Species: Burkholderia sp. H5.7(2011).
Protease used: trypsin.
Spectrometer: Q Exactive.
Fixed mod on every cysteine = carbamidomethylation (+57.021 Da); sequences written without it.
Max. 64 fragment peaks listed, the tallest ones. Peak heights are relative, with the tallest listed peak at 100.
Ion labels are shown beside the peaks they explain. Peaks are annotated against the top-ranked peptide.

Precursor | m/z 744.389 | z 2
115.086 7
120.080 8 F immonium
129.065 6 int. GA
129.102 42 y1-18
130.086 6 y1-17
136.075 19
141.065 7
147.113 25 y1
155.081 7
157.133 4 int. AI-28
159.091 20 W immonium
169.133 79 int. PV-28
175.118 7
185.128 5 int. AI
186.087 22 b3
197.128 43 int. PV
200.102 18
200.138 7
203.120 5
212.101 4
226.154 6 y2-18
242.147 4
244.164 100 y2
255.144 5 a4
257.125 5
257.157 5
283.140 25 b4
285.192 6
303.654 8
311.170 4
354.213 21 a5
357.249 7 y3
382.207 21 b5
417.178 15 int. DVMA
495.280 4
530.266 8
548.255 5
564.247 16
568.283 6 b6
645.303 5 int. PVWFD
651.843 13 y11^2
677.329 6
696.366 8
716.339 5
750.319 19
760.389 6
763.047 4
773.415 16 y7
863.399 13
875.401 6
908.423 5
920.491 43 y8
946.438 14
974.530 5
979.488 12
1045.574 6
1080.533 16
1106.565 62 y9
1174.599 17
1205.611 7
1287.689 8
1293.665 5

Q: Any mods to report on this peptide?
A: Negative.

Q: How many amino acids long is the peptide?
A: It has 14 residues.

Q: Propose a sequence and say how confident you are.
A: GGAPVWFDVMAIPK
Confidence in the match: 0.99

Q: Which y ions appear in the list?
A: y1, y2, y3, y7, y8, y9 and y11.

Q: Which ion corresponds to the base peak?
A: At m/z 244.164: y2, corresponding to the last 2 residues (PK), charge 1+.

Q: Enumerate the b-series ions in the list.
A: b3, b4, b5 and b6.